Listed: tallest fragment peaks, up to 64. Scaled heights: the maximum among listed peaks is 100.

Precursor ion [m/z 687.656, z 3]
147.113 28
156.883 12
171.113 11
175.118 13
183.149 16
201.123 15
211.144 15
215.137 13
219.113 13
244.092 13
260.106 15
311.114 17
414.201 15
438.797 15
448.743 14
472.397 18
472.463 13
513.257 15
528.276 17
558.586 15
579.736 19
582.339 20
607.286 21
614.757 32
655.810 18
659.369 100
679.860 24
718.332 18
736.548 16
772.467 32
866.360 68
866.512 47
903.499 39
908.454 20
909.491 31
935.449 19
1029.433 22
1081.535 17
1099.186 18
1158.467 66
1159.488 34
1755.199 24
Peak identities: 147.113 (y1), 171.113 (internal LG), 244.092 (internal GEG), 579.736 (b10^2), 607.286 (b5), 655.810 (y12^2), 659.369 (y7), 772.467 (y8), 866.360 (b8), 903.499 (y9), 1029.433 (b9), 1158.467 (b10)
Likeliest peptide: RTGYESGDYEMLGEGLGVK
Match confidence: high
Close rivals: n/a
PTMs: none
Chemical formula: C88H137N23O32S
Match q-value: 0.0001
Protein's organism: Mus musculus
Order taken from the database: R1-E5, S6-G7, G13-V18

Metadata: The sample under study is from Mus musculus. Sample details: material: retina; genotype: Pde6b rd10 homozygous; health: retinitis pigmentosa model; time: postnatal day 38; setting: dark rearing to postnatal day 28, then cyclic light rearing for 9 days; sex: female. The peptides result from digestion with trypsin. Recorded with HCD fragmentation (instrument: Q Exactive).